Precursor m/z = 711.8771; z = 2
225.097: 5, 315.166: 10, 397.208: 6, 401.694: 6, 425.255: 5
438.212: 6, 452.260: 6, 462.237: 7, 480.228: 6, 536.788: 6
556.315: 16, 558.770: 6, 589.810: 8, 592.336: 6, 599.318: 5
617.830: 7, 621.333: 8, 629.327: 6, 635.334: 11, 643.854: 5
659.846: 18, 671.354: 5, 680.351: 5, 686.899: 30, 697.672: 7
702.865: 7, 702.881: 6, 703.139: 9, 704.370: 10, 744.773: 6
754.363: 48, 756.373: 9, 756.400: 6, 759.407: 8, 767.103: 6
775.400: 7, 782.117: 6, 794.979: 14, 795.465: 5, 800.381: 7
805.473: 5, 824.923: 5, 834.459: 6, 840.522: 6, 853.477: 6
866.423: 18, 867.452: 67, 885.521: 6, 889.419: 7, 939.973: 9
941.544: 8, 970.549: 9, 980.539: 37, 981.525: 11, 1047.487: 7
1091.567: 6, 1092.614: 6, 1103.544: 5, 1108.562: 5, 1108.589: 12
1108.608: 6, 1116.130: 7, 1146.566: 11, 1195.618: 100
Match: NISQLIDELSYK
ID confidence: 99%
Other candidates: none close
Mods: none | Chemical formula: C63H103N15O22 | Calculated mass: 1421.7402 Da | Cleavages seen: 6 of 11 | Order not fixed by the main ion series: N1-I2, D7-L9, S10-K12
Ion assignments:
315.166  b3
397.208  y3
556.315  b5
702.865  prec-H2O++
754.363  y6
867.452  y7
980.539  y8
1091.567  y9-NH3
1108.589  y9
1195.618  y10

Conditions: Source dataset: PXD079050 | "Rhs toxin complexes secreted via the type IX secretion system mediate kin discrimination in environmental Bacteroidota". Sample: Chryseobacterium nematophagum. Experimental condition: material: culture supernatant (secreted proteins); genotype: wild type; time: overnight culture; extract: TCA precipitation. Digestion was done with trypsin. Spectra were acquired on timsTOF HT.